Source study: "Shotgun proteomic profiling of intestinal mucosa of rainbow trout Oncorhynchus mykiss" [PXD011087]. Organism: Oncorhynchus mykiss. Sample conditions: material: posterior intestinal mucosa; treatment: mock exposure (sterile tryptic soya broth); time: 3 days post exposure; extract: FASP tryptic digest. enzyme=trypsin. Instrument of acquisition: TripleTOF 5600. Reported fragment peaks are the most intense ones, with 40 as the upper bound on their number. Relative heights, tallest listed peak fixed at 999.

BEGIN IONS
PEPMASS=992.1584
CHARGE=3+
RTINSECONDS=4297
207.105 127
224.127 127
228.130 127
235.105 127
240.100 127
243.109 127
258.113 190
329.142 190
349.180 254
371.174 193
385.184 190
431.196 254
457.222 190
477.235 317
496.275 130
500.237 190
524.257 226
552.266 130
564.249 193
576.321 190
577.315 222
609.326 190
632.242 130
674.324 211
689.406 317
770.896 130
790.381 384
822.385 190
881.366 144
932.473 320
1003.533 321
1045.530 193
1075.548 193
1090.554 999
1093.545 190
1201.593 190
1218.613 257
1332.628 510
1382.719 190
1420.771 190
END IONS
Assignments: 235.11: b2+, 243.11: internal NQ, 349.18: y3+, 385.18: internal NQAA, 477.24: y4+, 576.32: y5+, 689.41: y6+, 790.38: b7+, 932.47: y8+, 1003.53: y9+, 1090.55: y10+, 1201.59: y11-NH3+, 1218.61: y11+, 1332.63: y12+
Shortlist:
1. SFQEAQVNLNQAAAGLNQSANELVQSSR: fairly high, 90%
Elemental formula: C123H200N40O46
Taxon: Oncorhynchus mykiss
Order taken from the database: S1-F2, Q3-V7, N8-L16, N21-E22, S26-R28